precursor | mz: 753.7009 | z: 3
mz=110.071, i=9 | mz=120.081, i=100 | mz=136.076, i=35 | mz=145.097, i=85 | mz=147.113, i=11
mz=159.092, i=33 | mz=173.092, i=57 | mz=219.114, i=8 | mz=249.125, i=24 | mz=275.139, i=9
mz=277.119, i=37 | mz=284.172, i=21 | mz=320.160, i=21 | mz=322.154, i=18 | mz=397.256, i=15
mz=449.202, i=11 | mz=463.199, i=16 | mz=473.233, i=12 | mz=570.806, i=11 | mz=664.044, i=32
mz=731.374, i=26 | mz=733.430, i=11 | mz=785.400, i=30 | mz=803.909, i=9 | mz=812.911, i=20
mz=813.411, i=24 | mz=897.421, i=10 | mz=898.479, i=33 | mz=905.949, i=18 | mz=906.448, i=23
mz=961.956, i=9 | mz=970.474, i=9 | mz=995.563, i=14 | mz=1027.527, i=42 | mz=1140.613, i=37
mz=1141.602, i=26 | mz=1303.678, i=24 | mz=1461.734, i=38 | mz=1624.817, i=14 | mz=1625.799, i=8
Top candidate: TAFEWYGTYLELC(+57.02)EVLHK, probability 0.99
Calculated monoisotopic mass: 2258.0718 Da
Mass error: +4.0 ppm
Bond coverage: 13 of 17
Organism: Mus musculus
Neutral mass: 2258.081 Da
Stretches of unproven order: T1-A2, G7-T8, C13-V15
Annotated peaks: 110.071 imm(H), 120.081 imm(F), 136.076 imm(Y), 145.097 a2, 147.113 y1, 159.092 imm(W), 173.092 b2, 219.114 int(AF), 249.125 int(FE-CO), 277.119 int(FE), 284.172 y2, 320.160 b3, 397.256 y3, 449.202 b4, 463.199 int(FEW), 570.806 y9++, 731.374 y12++, 785.400 y6, 803.909 y13-H2O++, 812.911 y13++, 813.411 y13++ iso1, 897.421 y14-NH3++, 898.479 y7, 905.949 y14++, 906.448 y14++ iso1, 961.956 y15-NH3++, 970.474 y15++, 1027.527 y8, 1140.613 y9, 1303.678 y10, 1461.734 y12, 1624.817 y13

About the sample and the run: Origin (species): Mus musculus. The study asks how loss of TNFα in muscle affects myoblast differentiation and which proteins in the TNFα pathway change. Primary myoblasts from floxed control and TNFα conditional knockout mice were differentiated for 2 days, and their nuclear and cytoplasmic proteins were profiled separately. Sample conditions: material: primary myoblasts; genotype: floxed control (Tnf flox); time: 2 days differentiation; extract: nuclear protein fraction. Protease: trypsin. Fragment spectra were generated by HCD and measured on Orbitrap Exploris 480.